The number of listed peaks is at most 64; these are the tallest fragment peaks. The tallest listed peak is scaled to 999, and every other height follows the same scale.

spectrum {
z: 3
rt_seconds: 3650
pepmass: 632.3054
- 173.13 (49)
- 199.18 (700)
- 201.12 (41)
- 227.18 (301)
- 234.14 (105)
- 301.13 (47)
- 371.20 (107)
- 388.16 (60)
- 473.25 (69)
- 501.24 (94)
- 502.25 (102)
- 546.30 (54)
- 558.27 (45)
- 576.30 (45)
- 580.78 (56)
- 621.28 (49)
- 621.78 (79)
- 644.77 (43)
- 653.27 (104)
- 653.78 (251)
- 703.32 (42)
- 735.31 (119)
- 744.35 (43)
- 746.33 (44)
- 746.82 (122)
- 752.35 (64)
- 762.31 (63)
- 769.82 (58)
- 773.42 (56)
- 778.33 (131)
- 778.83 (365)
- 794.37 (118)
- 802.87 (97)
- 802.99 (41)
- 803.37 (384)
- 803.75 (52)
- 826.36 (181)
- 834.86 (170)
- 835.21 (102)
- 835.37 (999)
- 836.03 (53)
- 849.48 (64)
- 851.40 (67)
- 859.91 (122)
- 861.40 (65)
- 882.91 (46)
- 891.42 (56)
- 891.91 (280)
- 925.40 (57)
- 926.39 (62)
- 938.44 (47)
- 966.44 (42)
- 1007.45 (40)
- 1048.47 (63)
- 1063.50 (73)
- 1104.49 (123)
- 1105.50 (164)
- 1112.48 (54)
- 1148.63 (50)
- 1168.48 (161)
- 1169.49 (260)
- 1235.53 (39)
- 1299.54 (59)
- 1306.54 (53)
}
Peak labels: a2 (199.18), b2 (227.18), y2 (234.14), y3 (371.20), internal-SYH (388.16), internal-LSYH (501.24), y4 (502.25), y10-CH4SO^2 (621.28), y10-NH3^2 (644.77), y10^2 (653.27), y12-CH4SO^2 (746.33), y12-NH3^2 (769.82), y12^2 (778.33), y13-CH4SO^2 (802.87), y13-NH3^2 (826.36), y13^2 (834.86), y7-CH4SO (861.40), y14-NH3^2 (882.91), y14^2 (891.42), y7 (925.40), y9-CH4SO (1104.49), y9-CH4SO M+1 (1105.50), y9 (1168.48)
Ranking:
#1 LLLSYHGWM[+15.9949]FEMHSK 95%
#2 LLLSYHGWMFEM[+15.9949]HSK 5%
Precursor error: +2.0 ppm
Matched intensity: 39%
Cleavages seen: 9 of 14
Protein: Carnitine O-palmitoyltransferase 1, muscle isoform (Cpt1b, Q924X2)
Residues: 130-144
Measured neutral mass: 1893.894 Da

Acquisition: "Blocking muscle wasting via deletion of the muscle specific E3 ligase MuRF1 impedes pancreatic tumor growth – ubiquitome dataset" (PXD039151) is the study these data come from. organism=Mus musculus. Sample details: material: tibialis anterior muscle (pooled); extract: diGly (K-ε-GG) ubiquitin remnant peptide enrichment. The proteins were cleaved with trypsin. For these measurements the instrument was Orbitrap Fusion Lumos and fragmentation was done by HCD.